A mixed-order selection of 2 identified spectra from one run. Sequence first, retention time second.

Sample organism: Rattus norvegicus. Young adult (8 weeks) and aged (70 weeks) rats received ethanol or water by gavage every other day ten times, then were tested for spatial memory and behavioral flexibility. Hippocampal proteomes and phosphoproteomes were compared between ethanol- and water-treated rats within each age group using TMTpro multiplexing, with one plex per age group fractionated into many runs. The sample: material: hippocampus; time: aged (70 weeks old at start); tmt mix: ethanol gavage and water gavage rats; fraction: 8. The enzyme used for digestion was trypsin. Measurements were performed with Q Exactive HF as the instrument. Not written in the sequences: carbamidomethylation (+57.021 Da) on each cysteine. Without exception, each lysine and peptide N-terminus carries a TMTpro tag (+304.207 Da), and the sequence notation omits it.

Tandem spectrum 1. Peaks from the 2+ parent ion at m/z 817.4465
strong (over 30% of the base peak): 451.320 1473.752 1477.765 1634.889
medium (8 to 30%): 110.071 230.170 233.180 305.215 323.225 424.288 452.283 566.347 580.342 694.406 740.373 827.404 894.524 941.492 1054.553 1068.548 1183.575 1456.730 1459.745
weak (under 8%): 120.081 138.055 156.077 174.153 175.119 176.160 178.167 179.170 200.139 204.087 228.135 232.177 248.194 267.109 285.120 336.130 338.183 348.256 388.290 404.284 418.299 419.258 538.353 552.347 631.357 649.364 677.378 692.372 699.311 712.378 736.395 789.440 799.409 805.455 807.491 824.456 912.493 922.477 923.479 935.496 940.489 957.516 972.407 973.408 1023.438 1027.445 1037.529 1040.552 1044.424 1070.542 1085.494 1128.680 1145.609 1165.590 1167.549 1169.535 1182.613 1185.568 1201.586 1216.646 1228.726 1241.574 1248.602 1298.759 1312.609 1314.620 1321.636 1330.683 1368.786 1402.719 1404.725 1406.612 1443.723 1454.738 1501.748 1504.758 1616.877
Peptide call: FQCSLQN(deam)K - high
Fragment assignments:
- imm. F, 120.081
- cleaved tag, 305.215
- a1, 424.288
- y1, 451.320
- b1, 452.283
- a2, 552.347
- y2, 566.347
- b2, 580.342
- y3-NH3, 677.378
- y3, 694.406
- a3, 712.378
- b3, 740.373
- a4, 799.409
- y4, 807.491
- b4, 827.404
- y5, 894.524
- a5, 912.493
- b5-H2O, 922.477
- b5-H2O iso1, 923.479
- b5, 940.489
- y6-NH3, 1037.529
- a6, 1040.552
- y6, 1054.553
- b6, 1068.548
- y7-NH3, 1165.590
- y7, 1182.613
- b7, 1183.575
RT: 52.3 min

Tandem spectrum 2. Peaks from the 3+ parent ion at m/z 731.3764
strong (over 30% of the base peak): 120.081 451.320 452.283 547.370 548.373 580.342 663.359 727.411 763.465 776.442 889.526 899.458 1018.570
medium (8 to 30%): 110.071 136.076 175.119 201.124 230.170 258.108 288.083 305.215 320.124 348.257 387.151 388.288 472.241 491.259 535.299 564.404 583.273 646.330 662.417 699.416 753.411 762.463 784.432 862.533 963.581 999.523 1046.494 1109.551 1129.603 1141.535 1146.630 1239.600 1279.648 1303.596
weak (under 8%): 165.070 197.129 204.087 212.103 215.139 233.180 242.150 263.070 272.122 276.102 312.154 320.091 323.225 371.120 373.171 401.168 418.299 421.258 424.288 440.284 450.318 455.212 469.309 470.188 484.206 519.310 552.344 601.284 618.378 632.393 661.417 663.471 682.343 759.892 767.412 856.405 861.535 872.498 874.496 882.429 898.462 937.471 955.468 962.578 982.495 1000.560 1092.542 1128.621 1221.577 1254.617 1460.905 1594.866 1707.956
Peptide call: FQFGDM(ox)QEIIQNFVR - high
Fragment assignments:
- imm. F, 120.081
- y1, 175.119
- int IQ, 242.150
- int QE, 258.108
- int DM(ox), 263.070
- int M(ox)Q, 276.102
- cleaved tag, 305.215
- int GDM(ox), 320.091
- int FGD, 320.124
- y3, 421.258
- a1, 424.288
- b1, 452.283
- y4, 535.299
- a2, 552.344
- b2, 580.342
- y5-NH3, 646.330
- y5, 663.359
- a3, 699.416
- b3, 727.411
- b4-NH3, 767.412
- y6, 776.442
- b4, 784.432
- y7-NH3, 872.498
- b5-NH3, 882.429
- y7, 889.526
- b5, 899.458
- b6-CH4SO, 982.495
- y8-H2O, 1000.560
- y8, 1018.570
- b6, 1046.494
- y9-H2O, 1128.621
- y9-NH3, 1129.603
- y9, 1146.630
- b8-CH4SO, 1239.600
- b8, 1303.596
RT: 92.8 min